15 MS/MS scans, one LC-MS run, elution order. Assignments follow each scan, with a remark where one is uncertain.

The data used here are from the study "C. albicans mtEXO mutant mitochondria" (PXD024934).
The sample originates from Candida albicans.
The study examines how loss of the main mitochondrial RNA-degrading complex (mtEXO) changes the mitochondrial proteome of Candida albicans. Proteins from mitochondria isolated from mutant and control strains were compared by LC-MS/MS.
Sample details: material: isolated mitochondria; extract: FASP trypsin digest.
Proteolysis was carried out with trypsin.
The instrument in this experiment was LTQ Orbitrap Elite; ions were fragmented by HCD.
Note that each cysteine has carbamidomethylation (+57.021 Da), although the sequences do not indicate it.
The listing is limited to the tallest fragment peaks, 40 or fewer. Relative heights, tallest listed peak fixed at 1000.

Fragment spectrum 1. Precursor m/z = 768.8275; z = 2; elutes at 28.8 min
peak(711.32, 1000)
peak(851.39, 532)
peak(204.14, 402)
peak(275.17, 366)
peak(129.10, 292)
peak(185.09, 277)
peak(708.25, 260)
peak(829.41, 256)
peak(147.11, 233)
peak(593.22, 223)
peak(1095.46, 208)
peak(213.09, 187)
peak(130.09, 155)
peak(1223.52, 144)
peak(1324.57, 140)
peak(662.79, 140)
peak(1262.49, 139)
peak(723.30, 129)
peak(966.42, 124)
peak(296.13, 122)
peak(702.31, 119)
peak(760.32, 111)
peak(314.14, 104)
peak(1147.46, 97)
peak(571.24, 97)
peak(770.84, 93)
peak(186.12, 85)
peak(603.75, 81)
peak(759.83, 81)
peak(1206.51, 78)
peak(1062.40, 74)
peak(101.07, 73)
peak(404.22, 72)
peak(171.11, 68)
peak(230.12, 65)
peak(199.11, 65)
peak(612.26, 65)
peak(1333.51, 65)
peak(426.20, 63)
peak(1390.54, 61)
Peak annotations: y1 +K = 147.11, y2 +G = 204.14, y3 +A = 275.17, y4 +E = 404.22, y8 = 829.41, y9 +D[+21.9819] = 966.42, y10 +E = 1095.46, y11 +Q = 1223.52, y11^2 = 612.26, y12 +T = 1324.57, y12^2 = 662.79, y13^2 +P = 711.32, b2 +DP = 213.09, b3 +T = 314.14, b5 +QE = 571.24, b6 +D[+21.9819] = 708.25, b9 +PQE = 1062.40, b11 +AE = 1262.49, b12 +A = 1333.51, b13 +G = 1390.54, y1-H2O = 129.10, y1-NH3 = 130.09, y2-H2O = 186.12, y11-NH3 = 1206.51, y11-NH3^2 = 603.75, y13-H2O^2 = 702.31, b3-H2O = 296.13, a2 = 185.09, parent-H2O^2 = 759.83, parent-NH3^2 = 760.32, internal-PT-CO = 171.11, internal-PT = 199.11, internal-TQ = 230.12, internal-PQEA = 426.20, internal-PTQED[+21.9819] = 593.22, imm(Q) = 101.07
Peptide: DPTQEDPQEAEAGK + a sodium ion in place of a proton (+21.982 Da) (site open) - fairly confident, 90%

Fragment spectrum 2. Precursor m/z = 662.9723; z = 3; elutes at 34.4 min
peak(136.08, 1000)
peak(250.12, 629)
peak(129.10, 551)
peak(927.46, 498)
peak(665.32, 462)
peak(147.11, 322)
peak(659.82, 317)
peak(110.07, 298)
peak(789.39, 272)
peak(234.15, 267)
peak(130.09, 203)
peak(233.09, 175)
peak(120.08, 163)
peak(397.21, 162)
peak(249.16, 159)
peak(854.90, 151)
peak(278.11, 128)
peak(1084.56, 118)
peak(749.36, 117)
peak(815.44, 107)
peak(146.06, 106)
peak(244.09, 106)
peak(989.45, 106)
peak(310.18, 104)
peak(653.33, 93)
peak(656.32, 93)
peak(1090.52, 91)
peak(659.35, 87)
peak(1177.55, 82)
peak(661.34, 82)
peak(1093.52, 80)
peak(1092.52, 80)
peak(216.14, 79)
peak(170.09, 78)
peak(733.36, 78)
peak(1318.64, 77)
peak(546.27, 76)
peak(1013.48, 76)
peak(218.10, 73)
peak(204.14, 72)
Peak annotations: y1 +K = 147.11, y2 +Y = 310.18, y7 = 789.39, y9 +SH = 1013.48, y12 +PAH = 1318.64, y12^2 = 659.82, y13^2 +F = 733.36, y16^2 +GDA = 854.90, b2 +NY = 278.11, y1-H2O = 129.10, y1-NH3 = 130.09, a2 = 250.12, internal-GDA = 244.09, imm(H) = 110.07, imm(F) = 120.08, imm(Y) = 136.08
Peptide: NYGDAFPAHSHPGSTHYK as its M+1 isotope - fairly confident, 90%

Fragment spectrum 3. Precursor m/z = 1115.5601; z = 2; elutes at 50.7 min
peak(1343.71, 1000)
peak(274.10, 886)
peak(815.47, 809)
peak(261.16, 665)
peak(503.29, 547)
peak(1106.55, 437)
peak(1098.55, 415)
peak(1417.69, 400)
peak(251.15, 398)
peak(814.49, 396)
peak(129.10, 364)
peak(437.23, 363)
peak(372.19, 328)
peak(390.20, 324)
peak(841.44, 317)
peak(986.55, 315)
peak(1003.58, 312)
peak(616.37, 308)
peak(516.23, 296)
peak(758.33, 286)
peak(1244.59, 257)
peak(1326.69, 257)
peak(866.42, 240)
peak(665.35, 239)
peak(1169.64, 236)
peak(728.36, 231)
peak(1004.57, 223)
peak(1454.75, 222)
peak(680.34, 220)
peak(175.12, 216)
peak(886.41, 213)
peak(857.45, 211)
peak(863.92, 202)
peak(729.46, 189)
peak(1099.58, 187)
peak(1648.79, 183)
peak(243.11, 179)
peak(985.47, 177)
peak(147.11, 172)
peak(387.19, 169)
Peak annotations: y1 +K = 147.11, y2 +N = 261.16, y3 +E = 390.20, y4 +I = 503.29, y5 +I = 616.37, y6 +L = 729.46, y8 +HH = 1003.58, y11 +PQD = 1343.71, y14^2 +NQQ = 857.45, b3 +SAD = 274.10, b4 +L = 387.19, b5 +E = 516.23, b7 +NQ = 758.33, b8 +Q = 886.41, b15^2 = 863.92, y1-H2O = 129.10, y3-H2O = 372.19, y8-NH3 = 986.55, y11-NH3 = 1326.69, y12-NH3 = 1454.75, parent-NH3^2 = 1106.55, internal-NQ = 243.11, internal-HL = 251.15
Peptide: SADLENQQPQDHHLIIENK as its M+1 isotope - confident, 99%

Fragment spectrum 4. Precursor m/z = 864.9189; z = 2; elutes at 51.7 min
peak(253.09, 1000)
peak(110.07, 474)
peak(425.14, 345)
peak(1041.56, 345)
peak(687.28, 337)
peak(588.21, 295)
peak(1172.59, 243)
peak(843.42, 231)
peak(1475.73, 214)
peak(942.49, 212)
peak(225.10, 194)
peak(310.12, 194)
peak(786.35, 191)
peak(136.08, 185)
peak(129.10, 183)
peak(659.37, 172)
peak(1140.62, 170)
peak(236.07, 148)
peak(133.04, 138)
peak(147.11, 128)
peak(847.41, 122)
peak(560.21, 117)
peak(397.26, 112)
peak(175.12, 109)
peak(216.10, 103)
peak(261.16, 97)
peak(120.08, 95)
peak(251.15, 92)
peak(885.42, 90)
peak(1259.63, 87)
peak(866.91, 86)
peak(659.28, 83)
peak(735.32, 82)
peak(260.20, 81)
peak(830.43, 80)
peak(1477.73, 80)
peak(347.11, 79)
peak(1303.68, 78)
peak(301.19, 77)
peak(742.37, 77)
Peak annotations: y1 +K = 147.11, y2 +L = 260.20, y3 +H = 397.26, y6 +NCA = 742.37, y7 +T = 843.42, y8 +V = 942.49, y9 +V = 1041.56, y10 +V = 1140.62, y11 +Y = 1303.68, y13 +GD = 1475.73, b2 +DH = 253.09, b3 +G = 310.12, b4 +D = 425.14, b5 +Y = 588.21, b6 +V = 687.28, b7 +V = 786.35, b8 +V = 885.42, y1-H2O = 129.10, a2 = 225.10, a5 = 560.21, a6 = 659.28, internal-TN = 216.10, internal-HL = 251.15, imm(H) = 110.07, imm(C(cam)) = 133.04, imm(Y) = 136.08
Peptide: DHGDYVVVTNCAHLK as its M+1 isotope - confident, 99%

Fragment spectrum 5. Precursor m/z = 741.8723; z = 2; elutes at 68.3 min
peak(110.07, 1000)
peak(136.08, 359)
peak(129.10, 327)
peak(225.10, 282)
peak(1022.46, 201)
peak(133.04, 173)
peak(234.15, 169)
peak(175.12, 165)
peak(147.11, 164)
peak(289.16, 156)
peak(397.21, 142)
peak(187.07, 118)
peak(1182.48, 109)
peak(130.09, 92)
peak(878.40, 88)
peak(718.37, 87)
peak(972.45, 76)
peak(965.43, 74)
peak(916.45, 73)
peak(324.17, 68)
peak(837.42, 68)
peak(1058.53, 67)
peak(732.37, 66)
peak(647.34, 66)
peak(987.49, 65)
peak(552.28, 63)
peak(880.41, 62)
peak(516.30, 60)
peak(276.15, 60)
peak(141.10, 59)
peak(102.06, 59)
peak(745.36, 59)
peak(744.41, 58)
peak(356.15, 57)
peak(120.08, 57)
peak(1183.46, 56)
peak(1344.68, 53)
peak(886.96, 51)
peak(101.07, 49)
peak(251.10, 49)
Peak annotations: y1 +K = 147.11, y2 +S = 234.15, y3 +Y = 397.21, y11 = 1344.68, b2 +HS = 225.10, b3 +V = 324.17, b5 +ID = 552.28, b8 +YQE = 972.45, y1-H2O = 129.10, y1-NH3 = 130.09, parent-H2O^2 = 732.37, internal-YS = 251.10, imm(Q) = 101.07, imm(E) = 102.06, imm(H) = 110.07, imm(Y) = 136.08
Peptide: HSVIDYQEIYSK as its M+1 isotope - confident, 99%

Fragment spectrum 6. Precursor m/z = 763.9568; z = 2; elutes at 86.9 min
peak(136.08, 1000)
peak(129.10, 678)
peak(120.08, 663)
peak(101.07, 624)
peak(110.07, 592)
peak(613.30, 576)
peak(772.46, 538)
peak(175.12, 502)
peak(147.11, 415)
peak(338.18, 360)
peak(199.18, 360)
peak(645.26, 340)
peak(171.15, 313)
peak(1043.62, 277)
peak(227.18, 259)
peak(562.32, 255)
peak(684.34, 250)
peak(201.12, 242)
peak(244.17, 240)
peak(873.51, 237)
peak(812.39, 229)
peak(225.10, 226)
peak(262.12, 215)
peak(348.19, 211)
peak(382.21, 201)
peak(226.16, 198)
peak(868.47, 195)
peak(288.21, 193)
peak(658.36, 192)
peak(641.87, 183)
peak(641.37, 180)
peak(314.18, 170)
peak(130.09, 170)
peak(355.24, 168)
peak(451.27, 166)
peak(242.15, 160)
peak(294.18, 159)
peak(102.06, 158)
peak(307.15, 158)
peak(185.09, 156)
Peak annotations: y1 +K = 147.11, y3 +NS = 348.19, y5 +TL = 562.32, y7 +PI = 772.46, y8 +T = 873.51, y10 +GL = 1043.62, b2 +IL = 227.18, b3 +Q = 355.24, y1-H2O = 129.10, y1-NH3 = 130.09, y12-H2O^2 = 641.37, a2 = 199.18, imm(Q) = 101.07, y12-H2O^2 isotope = 641.87
Peptide: ILQQGLTPITLNSK as its M+1 isotope - confident, 99%

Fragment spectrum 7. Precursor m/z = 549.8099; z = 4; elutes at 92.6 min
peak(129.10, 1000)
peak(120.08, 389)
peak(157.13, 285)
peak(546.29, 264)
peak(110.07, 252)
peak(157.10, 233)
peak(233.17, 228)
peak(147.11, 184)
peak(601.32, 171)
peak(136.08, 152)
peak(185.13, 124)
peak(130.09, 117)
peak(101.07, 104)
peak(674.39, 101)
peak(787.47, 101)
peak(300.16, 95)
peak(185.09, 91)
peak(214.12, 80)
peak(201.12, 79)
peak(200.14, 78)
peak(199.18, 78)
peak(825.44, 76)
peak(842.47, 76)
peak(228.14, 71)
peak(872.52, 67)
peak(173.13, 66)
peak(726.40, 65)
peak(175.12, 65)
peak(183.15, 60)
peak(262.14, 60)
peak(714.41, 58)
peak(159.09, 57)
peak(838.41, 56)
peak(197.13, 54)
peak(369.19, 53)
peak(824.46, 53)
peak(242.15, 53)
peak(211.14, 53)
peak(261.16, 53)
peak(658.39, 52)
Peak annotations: y1 +K = 147.11, y5 = 546.29, y6 +K = 674.39, y7 +L = 787.47, b2 +GV = 157.10, b3 +G = 214.12, y1-NH3 = 130.09, a2 = 129.10, internal-AI-CO = 157.13, internal-SL-CO = 173.13, internal-AI = 185.13, internal-SL = 201.12, internal-VGA = 228.14, internal-GAI = 242.15, imm(H) = 110.07
Peptide: GVGAIGSHIDSLTTVLKPNSTK as its M+1 isotope - fairly confident, 90%

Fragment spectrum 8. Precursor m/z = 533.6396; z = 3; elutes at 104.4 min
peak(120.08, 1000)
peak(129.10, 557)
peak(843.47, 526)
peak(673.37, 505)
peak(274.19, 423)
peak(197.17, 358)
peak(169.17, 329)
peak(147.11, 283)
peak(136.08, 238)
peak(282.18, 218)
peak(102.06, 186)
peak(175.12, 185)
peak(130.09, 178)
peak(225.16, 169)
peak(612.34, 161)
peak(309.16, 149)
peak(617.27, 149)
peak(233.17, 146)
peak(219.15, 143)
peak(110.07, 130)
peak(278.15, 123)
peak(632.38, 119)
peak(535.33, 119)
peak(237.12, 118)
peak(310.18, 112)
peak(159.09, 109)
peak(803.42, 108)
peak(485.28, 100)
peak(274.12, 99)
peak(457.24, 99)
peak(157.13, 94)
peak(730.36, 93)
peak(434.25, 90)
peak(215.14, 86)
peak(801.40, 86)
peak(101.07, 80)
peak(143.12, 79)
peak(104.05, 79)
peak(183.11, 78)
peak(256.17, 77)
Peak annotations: y1 +K = 147.11, y2 +M = 278.15, y4 +GV = 434.25, y6 +VV = 632.38, y11^2 = 612.34, y1-H2O = 129.10, y1-NH3 = 130.09, a2 = 219.15, internal-VVG = 256.17, internal-PPN = 309.16, imm(M) = 104.05, imm(F) = 120.08, imm(W) = 159.09
Peptide: VFKPPNPWVVGVMK as its M+1 isotope - fairly confident, 90%

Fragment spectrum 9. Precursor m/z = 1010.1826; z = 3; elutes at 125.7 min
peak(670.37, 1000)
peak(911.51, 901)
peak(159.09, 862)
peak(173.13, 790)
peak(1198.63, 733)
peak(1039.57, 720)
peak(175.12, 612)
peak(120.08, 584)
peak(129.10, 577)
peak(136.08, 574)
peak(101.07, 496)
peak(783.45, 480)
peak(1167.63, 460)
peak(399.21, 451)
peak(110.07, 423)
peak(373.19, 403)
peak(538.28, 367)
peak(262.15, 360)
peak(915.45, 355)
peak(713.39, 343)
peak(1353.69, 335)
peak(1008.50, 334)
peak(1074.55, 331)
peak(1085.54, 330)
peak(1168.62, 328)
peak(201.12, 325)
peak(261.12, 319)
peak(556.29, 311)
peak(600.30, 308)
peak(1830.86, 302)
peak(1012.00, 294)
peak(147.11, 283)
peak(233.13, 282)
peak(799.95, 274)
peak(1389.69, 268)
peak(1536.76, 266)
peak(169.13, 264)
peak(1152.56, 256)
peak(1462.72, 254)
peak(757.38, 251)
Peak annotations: y1 +R = 175.12, y2 +S = 262.15, y3 +H = 399.21, y6 +SAL = 670.37, y7 +I = 783.45, y8 +Q = 911.51, y9 +Q = 1039.57, y10 +Q = 1167.63, y15^2 = 915.45, b2 +SL = 201.12, b10 = 1085.54, b11 +L = 1198.63, a2 = 173.13, internal-PY-CO = 233.13, internal-PY = 261.12, imm(Q) = 101.07, imm(H) = 110.07, imm(Y) = 136.08, imm(W) = 159.09
Peptide: SLGEVLKDNELPYSEWQQQISALHSR as its M+1 isotope - fairly confident, 90%

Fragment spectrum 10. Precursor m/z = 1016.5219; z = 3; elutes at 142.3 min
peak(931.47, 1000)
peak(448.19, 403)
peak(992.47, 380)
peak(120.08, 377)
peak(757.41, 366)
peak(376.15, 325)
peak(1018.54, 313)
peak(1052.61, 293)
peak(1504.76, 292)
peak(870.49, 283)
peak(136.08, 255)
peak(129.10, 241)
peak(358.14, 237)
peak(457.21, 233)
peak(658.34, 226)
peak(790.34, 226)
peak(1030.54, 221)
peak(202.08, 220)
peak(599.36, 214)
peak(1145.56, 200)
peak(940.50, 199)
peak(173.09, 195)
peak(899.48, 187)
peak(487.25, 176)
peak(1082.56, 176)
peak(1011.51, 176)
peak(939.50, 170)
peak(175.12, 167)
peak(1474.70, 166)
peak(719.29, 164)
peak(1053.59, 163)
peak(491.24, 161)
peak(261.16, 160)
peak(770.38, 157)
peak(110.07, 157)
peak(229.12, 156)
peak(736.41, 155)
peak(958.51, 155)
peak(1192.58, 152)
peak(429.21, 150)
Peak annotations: y6 = 599.36, y7 +H = 736.41, y8 +Y = 899.48, y14 = 1504.76, y18^2 = 958.51, b2 +AT = 173.09, b5 +SNI = 487.25, y1-H2O = 129.10, imm(H) = 110.07, imm(Y) = 136.08
Peptide: ATSNICTAQALLANISANYAVYHGPQGLK as its M+1 isotope - leaning, 80%

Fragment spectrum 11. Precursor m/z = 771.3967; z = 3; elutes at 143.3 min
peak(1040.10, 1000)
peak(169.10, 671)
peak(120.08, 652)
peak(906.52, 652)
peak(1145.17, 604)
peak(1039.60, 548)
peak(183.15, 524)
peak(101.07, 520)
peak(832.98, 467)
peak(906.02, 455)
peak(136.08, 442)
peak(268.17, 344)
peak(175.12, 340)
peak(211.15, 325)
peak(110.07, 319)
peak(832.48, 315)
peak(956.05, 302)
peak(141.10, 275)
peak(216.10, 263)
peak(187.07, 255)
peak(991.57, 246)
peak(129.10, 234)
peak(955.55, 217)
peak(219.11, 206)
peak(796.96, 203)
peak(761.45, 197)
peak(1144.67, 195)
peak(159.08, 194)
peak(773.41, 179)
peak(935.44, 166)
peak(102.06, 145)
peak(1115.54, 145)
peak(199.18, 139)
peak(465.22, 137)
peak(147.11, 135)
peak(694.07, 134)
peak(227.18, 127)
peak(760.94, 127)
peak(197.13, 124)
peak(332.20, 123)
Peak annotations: nothing assigned
Peptide: none found

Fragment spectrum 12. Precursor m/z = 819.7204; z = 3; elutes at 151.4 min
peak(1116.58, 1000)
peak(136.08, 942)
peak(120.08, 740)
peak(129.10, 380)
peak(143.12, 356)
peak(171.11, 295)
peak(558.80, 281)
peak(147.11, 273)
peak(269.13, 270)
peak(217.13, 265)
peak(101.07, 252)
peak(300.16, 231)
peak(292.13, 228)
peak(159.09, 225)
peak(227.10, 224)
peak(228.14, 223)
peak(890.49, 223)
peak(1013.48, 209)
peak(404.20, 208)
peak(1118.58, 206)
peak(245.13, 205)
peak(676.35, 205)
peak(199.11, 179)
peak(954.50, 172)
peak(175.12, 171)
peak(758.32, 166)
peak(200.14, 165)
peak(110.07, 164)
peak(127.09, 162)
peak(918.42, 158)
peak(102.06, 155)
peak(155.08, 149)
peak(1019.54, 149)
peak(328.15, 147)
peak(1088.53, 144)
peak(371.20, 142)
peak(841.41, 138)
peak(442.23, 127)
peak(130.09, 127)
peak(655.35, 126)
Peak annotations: y1 +K = 147.11, y7 = 918.42, y9 +AV = 1088.53, b2 +GP = 155.08, b3 +N = 269.13, y1-H2O = 129.10, y1-NH3 = 130.09, a2 = 127.09, imm(E) = 102.06, imm(H) = 110.07, imm(F) = 120.08, imm(Y) = 136.08
Peptide: GPNYPFSEEFTVAVHNVFNCK as its M+1 isotope - leaning, 65%

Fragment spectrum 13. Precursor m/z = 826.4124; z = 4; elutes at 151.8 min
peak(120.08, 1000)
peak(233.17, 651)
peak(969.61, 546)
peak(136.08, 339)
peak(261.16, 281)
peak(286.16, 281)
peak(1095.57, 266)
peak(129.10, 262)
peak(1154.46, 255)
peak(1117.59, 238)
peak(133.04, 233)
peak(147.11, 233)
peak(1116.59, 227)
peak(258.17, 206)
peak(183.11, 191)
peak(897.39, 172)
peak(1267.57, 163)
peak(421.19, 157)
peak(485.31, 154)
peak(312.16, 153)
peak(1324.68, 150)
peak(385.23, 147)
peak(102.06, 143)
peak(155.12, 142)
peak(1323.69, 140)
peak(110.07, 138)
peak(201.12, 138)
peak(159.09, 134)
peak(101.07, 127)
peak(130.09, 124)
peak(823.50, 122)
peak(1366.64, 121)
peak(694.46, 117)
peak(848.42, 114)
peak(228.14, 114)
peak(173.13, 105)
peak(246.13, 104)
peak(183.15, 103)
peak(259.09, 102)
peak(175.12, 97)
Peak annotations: y1 +K = 147.11, y8 = 969.61, y8^2 = 485.31, b2 +LF = 261.16, b3 +C = 421.19, y1-H2O = 129.10, y1-NH3 = 130.09, a2 = 233.17, internal-PLKELL = 694.46, imm(E) = 102.06, imm(H) = 110.07, imm(F) = 120.08, imm(C(cam)) = 133.04
Peptide: LFCISGHVNEPCTVEEEMSIPLKELLEK as its M+1 isotope - tentative, 50%; or LFCISGHVN[+0.9840]EPCTVEEEMSIPLKELLEK - doubtful, 10%

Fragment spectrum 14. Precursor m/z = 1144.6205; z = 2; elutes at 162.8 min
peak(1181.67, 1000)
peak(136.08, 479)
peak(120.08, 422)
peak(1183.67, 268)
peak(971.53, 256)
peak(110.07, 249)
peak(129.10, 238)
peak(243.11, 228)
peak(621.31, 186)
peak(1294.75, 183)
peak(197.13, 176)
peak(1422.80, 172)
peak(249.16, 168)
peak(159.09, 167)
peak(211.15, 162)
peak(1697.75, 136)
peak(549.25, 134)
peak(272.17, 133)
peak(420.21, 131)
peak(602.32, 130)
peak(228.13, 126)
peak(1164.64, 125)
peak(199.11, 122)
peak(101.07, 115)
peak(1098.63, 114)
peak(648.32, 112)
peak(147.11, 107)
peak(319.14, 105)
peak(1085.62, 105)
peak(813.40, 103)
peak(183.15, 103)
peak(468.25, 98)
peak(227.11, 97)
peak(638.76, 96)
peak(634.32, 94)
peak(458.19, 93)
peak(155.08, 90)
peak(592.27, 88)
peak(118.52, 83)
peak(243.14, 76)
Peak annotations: y3 +MNR = 420.21, y4 +E = 549.25, y5 +V = 648.32, y8 +PLI = 971.53, y10 +PL = 1181.67, y11 +L = 1294.75, y12 +Q = 1422.80, y10-NH3 = 1164.64, a2 = 249.16, internal-LP-CO = 183.15, internal-LP = 211.15, internal-AGN = 243.11, internal-GNF = 319.14, imm(Q) = 101.07, imm(F) = 120.08, imm(Y) = 136.08
Peptide: LYAGNFAQQLPLPLIVEMNR as its M+1 isotope - leaning, 65%; or LYAGN[+0.9840]FAQQLPLPLIVEMNR - doubtful, 20%

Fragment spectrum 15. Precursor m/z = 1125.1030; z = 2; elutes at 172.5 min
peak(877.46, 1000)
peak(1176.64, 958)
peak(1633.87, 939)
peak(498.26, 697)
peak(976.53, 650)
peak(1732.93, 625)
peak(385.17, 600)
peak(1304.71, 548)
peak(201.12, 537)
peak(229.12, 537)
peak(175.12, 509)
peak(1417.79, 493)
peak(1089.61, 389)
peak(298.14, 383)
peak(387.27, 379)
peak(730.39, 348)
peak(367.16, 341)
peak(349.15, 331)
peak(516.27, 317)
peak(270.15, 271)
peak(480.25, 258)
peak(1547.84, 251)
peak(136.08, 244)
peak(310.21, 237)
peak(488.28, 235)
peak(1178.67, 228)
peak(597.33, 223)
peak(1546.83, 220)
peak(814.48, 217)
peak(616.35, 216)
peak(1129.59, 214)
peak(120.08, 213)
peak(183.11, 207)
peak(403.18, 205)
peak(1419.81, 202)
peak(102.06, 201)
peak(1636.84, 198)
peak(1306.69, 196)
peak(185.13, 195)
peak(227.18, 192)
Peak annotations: y1 +R = 175.12, y3 +LV = 387.27, y6 +NND = 730.39, y7 +F = 877.46, y8 +V = 976.53, y9 +L = 1089.61, y10 +S = 1176.64, y11 +Q = 1304.71, y12 +L = 1417.79, y13 +E = 1546.83, y14 +S = 1633.87, y15 +V = 1732.93, b2 +EV = 229.12, b4 +SS = 403.18, b5 +I = 516.27, b3-H2O = 298.14, b4-H2O = 385.17, b5-H2O = 498.26, b6-H2O = 597.33, a1 = 102.06, a2 = 201.12, a5 = 488.28, imm(F) = 120.08, y13 isotope = 1547.84
Peptide: EVSSIVSELQSLVFNNDLVR as its M+1 isotope - confident, 99%